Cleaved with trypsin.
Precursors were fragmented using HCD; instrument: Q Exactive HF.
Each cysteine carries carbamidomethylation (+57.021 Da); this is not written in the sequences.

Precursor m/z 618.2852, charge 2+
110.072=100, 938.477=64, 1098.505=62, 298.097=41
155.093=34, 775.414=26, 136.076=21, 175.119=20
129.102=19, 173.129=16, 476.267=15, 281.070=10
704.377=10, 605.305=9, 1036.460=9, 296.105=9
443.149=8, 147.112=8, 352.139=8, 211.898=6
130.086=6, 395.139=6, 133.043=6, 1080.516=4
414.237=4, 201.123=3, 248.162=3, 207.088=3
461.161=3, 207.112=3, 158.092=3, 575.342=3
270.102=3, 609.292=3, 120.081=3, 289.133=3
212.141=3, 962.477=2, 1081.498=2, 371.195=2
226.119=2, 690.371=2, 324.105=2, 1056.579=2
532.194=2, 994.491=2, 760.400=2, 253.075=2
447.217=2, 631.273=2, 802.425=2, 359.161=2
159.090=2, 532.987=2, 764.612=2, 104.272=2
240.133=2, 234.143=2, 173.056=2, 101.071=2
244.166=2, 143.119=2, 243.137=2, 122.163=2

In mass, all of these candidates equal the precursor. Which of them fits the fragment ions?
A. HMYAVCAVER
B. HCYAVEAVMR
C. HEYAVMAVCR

Option B.

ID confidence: confident
Interpreted peaks:
110.072,imm(H)
938.477,y8
1098.505,y9
298.097,b2
775.414,y7
136.076,imm(Y)
175.119,y1
476.267,y4
704.377,y6
605.305,y5
443.149,b3-H2O
395.139,internal CYA
133.043,imm(C(cam))
461.161,b3
158.092,y1-NH3
270.102,a2
289.133,y2-NH3
371.195,internal AVEA
532.194,b4
631.273,b5